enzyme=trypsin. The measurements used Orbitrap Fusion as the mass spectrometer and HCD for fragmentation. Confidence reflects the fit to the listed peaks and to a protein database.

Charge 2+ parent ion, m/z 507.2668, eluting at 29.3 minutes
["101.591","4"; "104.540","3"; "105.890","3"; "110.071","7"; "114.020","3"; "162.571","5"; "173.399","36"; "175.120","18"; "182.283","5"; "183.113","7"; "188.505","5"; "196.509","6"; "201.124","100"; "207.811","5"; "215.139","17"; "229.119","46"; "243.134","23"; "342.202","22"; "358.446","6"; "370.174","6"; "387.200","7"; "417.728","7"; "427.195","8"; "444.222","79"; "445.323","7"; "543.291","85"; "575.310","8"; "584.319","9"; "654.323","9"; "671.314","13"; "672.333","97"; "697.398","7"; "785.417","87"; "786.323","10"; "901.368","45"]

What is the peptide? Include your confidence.
DIIEVGPDR
Probability correct: 99%

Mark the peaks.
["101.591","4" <?>; "104.540","3" <?>; "105.890","3" <?>; "110.071","7" <?>; "114.020","3" <?>; "162.571","5" <?>; "173.399","36" <?>; "175.120","18" <y1>; "182.283","5" <?>; "183.113","7" <?>; "188.505","5" <?>; "196.509","6" <?>; "201.124","100" <a2>; "207.811","5" <?>; "215.139","17" <internal IE-CO>; "229.119","46" <b2>; "243.134","23" <internal IE>; "342.202","22" <b3>; "358.446","6" <?>; "370.174","6" <y3-NH3>; "387.200","7" <y3>; "417.728","7" <?>; "427.195","8" <y4-NH3>; "444.222","79" <y4>; "445.323","7" <?>; "543.291","85" <y5>; "575.310","8" <?>; "584.319","9" <?>; "654.323","9" <y6-H2O>; "671.314","13" <?>; "672.333","97" <y6>; "697.398","7" <?>; "785.417","87" <y7>; "786.323","10" <?>; "901.368","45" <?>]

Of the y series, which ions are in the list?
y1, y3, y4, y5, y6 and y7.

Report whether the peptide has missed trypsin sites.
Zero.

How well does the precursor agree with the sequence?
Calculated m/z 507.2667 implies an error of +0.1 ppm.

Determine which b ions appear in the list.
b2 and b3.